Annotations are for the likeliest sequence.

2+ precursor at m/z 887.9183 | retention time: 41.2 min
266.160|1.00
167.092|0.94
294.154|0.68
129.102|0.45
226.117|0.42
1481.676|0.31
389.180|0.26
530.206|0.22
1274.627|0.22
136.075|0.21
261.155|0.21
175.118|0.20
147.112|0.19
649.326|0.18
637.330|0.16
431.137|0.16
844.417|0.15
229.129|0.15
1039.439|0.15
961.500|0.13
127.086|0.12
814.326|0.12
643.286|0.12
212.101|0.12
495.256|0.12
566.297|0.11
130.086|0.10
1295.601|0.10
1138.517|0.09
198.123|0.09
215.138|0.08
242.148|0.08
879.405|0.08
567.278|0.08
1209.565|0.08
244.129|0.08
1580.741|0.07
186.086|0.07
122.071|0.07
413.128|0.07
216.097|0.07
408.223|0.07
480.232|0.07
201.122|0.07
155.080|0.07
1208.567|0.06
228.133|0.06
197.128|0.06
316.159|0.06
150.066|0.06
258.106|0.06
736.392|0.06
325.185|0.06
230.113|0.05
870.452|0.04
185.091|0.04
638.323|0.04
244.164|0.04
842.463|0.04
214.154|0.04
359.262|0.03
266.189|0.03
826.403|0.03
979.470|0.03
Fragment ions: 147.112 = y1+ +K | 261.155 = y2+ +N | 408.223 = y3+ +F | 495.256 = y4+ +S | 566.297 = y5+ +A | 637.330 = y6+ +A | 736.392 = y7+ +V | 961.500 = y9+ +PQ | 1208.567 = y11+ +C[Carbamidomethyl]S | 1295.601 = y12+ +S | 1481.676 = y13+ +W | 1580.741 = y14+ +V | 294.154 = b2+ +H[Carbamidomethyl]V | 480.232 = b3+ +W | 567.278 = b4+ +S | 814.326 = b6+ +C[Carbamidomethyl]S | 1039.439 = b8+ +PQ | 1138.517 = b9+ +V | 1209.565 = b10+ +A | 129.102 = y1-H2O+ | 130.086 = y1-NH3+ | 244.129 = y2-NH3+ | 167.092 = a1+ | 266.160 = a2+ | 879.405 = precursor-NH3++ | 185.091 = int. SP | 198.123 = int. PQ-CO | 212.101 = int. AAS-H2O | 226.117 = int. PQ | 228.133 = int. QV | 230.113 = int. AAS | 242.148 = int. VAA | 325.185 = int. PQV
Match: H[Carbamidomethyl]VWSC[Carbamidomethyl]SPQVAASFNK, 55% or [Carbamidomethyl]-HVWSC[Carbamidomethyl]SPQVAASFNK, 30%
Taxon: Phaeodactylum tricornutum

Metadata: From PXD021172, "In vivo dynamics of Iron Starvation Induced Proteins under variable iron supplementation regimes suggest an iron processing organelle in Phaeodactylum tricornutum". Taxonomy: Phaeodactylum tricornutum. Conditions of this sample: material: cells. Protease: trypsin. Analysis was carried out on Q Exactive Plus.